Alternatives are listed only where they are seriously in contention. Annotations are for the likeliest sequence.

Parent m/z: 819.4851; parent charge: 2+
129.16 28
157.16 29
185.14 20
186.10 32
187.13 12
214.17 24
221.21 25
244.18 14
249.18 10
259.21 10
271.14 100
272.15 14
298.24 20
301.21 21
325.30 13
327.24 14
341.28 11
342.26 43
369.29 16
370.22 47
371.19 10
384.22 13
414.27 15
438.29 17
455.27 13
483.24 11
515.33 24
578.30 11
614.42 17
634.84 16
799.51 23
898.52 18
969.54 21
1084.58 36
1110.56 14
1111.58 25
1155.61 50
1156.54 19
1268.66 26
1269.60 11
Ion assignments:
mz,ion
244.18,y2+ +PK
301.21,y3+ +G
414.27,y4+ +L
515.33,y5+ +T
614.42,y6+ +V
799.51,y7+ +K[+57.0215]
898.52,y8+ +V
969.54,y9+ +A
1084.58,y10+ +D
1155.61,y11+ +A
578.30,y11++
1268.66,y12+ +L
634.84,y12++
157.16,b2+ +GV
271.14,b3+ +N
370.22,b4+ +V
483.24,b5+ +L
342.26,a4+
455.27,a5+
129.16,a2+ or y1-H2O+
371.19,b4+ isotope
1156.54,y11+ isotope
1269.60,y12+ isotope
Likeliest peptide: GVNVLADAVK[+57.0215]VTLGPK - probable
PTMs: carbamidomethylation on K10
Molecular formula: C73H128N20O22
Calculated monoisotopic mass: 1636.9512 Da
Precursor error: +2.7 ppm
Intensity explained: 68%
Cleavages seen: 13 of 15

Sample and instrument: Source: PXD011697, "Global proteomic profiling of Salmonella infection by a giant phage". Material from Salmonella phage SPN3US was analysed. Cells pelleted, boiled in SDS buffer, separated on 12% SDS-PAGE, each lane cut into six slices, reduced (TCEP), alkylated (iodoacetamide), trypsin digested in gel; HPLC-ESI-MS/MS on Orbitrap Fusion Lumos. Conditions of this sample: material: cells; medium: M9CA medium with glucose. Enzyme used for proteolysis: trypsin. Mass spectrometer: Orbitrap Fusion Lumos. Low-resolution MS/MS; allow 0.5 m/z on fragment masses.